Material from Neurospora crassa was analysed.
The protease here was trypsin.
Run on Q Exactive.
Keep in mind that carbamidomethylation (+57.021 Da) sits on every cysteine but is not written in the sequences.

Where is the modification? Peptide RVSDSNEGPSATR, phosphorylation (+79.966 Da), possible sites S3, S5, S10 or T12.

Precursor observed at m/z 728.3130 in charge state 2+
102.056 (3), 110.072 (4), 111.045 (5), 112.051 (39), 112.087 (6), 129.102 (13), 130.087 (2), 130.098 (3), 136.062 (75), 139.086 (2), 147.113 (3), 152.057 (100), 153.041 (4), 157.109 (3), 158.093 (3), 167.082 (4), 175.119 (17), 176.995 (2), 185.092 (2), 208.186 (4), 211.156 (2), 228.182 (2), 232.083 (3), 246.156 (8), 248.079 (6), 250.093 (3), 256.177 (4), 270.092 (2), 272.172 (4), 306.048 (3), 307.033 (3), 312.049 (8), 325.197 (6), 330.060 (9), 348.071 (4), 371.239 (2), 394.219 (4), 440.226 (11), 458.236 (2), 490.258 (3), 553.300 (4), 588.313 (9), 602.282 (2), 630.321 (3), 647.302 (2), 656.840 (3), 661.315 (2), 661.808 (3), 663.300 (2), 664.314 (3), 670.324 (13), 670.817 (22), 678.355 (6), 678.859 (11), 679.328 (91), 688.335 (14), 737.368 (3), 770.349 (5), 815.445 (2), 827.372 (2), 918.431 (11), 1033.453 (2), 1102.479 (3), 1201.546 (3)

The ions y9 at 918.431 and y10 at 1033.453 fit S3 and not S5. The observation of y6 at 588.313, y9 at 918.431 and y10 at 1033.453 is consistent with S3 and inconsistent with S10. y6 at 588.313, y9 at 918.431 and y10 at 1033.453 will fit S3 but will not fit T12. S3 is the modified position, so the peptide reads RVS(ph)DSNEGPSATR.

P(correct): 98%
Matched peaks:
* 175.119 = y1 +R
* 588.313 = y6
* 918.431 = y9 +SNE
* 1033.453 = y10 +D
* 256.177 = b2 +RV
* 157.109 = y1-18
* 158.093 = y1-17
* 1102.479 = y11-98
* 1201.546 = y12-98
* 325.197 = b3-98
* 440.226 = b4-98
* 770.349 = b7-98
* 827.372 = b8-98
* 228.182 = a2
* 679.328 = precursor-98^2
* 102.056 = immonium E
* 112.087 = immonium R-17